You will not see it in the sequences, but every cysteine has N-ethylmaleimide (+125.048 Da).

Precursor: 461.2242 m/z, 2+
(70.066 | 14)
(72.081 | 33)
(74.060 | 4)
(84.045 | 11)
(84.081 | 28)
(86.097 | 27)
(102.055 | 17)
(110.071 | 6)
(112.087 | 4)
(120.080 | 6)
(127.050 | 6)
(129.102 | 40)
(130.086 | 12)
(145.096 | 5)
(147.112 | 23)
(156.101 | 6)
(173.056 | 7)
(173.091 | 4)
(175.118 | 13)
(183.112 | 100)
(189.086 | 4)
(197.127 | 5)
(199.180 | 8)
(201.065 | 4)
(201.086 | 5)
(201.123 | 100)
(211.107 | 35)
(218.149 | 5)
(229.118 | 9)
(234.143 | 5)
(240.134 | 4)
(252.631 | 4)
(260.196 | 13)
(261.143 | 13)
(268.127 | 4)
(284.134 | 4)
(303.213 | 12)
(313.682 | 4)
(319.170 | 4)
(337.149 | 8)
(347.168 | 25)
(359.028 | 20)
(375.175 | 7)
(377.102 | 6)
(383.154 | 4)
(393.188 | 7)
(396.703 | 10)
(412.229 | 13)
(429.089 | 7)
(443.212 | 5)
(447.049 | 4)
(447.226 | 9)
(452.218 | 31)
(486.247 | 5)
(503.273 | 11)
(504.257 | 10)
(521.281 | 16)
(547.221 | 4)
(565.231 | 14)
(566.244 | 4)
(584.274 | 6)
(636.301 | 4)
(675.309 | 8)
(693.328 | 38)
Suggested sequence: EVGDW[Dioxidation]RK
Reliability: 0.90
Other candidates: n/a
PTMs: dioxidation on W5
Calculated monoisotopic mass: 920.4352 Da
Error: -1.5 ppm
Matched intensity: 56%
Cleavages seen: 6 of 6
Measured neutral mass: 920.434 Da
Identified fragments: {"201.123": "a2", "129.102": "y1-H2O", "693.328": "y5", "211.107": "b2-H2O", "72.081": "imm. V", "452.218": "parent-H2O++", "84.081": "imm. K-NH3", "347.168": "y5++", "147.112": "y1", "102.055": "a1", "521.281": "y3", "303.213": "y2", "130.086": "y1-NH3", "84.045": "imm. E-H2O", "503.273": "y3-H2O", "396.703": "y6++", "504.257": "y3-NH3", "229.118": "b2", "173.056": "int(GD)", "375.175": "int(W[Dioxidation]R)", "112.087": "imm. R-NH3", "636.301": "y4", "268.127": "b3-H2O", "547.221": "int(GDW[Dioxidation]R)", "383.154": "b4-H2O"}

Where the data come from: Source species: Rattus norvegicus. Digestion of the proteins employed trypsin. Analysis was carried out on Q Exactive HF.